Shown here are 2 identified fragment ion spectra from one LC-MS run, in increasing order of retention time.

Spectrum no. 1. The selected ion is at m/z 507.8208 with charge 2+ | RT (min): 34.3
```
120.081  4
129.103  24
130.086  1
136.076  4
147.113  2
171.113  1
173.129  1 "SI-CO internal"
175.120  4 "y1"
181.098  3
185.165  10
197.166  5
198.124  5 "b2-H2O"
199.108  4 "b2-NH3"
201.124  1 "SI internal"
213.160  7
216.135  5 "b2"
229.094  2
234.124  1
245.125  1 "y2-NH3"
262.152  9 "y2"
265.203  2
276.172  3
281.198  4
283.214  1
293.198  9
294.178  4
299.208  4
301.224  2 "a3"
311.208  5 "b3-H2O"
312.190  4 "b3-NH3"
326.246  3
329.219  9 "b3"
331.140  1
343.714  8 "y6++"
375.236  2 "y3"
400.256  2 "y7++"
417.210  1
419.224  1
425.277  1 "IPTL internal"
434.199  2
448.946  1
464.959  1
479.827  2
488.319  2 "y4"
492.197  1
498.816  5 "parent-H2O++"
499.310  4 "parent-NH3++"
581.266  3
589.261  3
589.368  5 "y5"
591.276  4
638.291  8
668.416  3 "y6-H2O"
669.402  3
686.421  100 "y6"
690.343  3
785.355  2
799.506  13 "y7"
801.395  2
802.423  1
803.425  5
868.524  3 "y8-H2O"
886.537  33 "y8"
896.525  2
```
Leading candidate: KSIPTLISR
Confidence: high, 99%
Close rivals: none
Neutral mass: 1013.627 Da

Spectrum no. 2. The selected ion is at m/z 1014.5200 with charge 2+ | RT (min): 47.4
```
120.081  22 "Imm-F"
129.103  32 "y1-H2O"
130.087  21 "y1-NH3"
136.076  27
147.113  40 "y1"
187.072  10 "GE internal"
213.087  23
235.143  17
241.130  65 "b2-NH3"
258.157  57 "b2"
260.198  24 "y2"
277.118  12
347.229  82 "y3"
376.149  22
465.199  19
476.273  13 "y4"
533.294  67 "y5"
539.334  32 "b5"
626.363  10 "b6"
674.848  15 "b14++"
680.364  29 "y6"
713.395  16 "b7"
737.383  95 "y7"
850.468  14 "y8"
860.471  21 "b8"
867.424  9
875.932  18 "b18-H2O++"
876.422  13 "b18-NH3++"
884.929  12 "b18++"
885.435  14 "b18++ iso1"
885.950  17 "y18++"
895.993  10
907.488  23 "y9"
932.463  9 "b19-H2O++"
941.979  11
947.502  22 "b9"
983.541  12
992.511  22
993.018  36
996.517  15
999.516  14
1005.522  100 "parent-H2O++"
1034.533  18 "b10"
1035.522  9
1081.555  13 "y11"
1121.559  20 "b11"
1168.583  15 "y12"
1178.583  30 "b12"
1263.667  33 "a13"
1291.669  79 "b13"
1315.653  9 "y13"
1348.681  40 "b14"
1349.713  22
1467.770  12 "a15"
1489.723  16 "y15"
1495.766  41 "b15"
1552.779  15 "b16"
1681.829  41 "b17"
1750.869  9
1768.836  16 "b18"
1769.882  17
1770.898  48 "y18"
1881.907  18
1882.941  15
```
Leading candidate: TRPAISSFSSSGIGFGESLK
Confidence: fairly high, 90%
Close rivals: none
Neutral mass: 2027.025 Da

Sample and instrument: Species sampled: Homo sapiens. These are HCD spectra.